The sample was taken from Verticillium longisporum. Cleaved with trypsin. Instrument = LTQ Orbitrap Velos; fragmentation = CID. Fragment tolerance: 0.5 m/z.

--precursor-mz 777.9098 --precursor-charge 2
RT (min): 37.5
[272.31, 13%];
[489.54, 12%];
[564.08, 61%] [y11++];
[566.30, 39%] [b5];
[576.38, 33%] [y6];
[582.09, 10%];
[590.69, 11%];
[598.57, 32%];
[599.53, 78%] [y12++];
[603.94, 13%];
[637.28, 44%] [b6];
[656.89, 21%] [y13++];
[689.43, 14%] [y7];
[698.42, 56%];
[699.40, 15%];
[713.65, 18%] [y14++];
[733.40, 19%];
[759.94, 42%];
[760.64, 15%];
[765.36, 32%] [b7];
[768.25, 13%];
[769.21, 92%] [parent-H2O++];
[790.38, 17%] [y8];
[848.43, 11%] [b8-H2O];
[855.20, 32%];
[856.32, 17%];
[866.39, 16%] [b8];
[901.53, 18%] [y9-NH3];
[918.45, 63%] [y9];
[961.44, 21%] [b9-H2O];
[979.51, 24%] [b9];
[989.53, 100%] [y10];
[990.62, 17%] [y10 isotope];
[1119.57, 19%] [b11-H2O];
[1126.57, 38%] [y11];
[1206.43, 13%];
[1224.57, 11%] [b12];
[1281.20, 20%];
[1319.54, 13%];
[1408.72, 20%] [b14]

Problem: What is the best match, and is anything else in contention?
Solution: (ac)-SLDAHAQTLSASLAK
Estimated confidence: 0.99